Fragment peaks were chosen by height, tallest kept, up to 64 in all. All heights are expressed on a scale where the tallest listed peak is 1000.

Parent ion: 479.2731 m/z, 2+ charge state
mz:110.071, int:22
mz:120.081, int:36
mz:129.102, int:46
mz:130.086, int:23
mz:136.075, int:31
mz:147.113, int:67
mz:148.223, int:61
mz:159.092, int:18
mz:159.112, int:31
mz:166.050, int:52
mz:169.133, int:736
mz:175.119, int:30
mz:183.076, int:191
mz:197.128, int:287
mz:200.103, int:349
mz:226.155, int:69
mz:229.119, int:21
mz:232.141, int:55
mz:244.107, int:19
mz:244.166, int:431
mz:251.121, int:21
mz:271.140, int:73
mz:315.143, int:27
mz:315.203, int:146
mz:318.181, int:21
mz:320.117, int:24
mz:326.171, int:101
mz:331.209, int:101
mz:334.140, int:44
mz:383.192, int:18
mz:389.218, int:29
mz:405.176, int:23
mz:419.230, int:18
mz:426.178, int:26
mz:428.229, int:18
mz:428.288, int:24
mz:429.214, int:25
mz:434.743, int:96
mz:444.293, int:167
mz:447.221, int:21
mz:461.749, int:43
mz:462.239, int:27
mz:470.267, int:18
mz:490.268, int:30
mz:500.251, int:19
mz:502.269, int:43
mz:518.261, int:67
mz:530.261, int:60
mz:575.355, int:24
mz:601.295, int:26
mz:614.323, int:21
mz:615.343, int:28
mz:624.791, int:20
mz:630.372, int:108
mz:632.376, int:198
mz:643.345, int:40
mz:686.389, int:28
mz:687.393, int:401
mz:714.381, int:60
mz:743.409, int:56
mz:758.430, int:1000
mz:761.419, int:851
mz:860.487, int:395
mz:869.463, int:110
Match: PVEGFIAPK (99%)
Neutral mass: 956.532 Da; Residues whose order the peaks leave open: none
Peak identities:
imm. F 120.081
y1-H2O 129.102
y1-NH3 130.086
y1 147.113
a2 169.133
b2 197.128
y2-H2O 226.155
int. VE 229.119
y2 244.166
y3 315.203
int. GFI 318.181
b3 326.171
int. EGF 334.140
b4 383.192
int. GFIA 389.218
y4 428.288
int. EGFI 447.221
precursor-H2O²⁺ 470.267
a5 502.269
b5 530.261
y5 575.355
y6 632.376
b6 643.345
a7 686.389
b7 714.381
y7-H2O 743.409
y7 761.419
y8 860.487

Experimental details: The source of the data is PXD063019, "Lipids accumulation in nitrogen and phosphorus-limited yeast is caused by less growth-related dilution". The study's record names Yarrowia lipolytica and Rhodotorula toruloides. Experimental condition: strain: IFO0880; material: cells; method: label-free data-dependent acquisition, Orbitrap Fusion Lumos. Cleavage enzyme: trypsin. MS2 fragmentation method: HCD.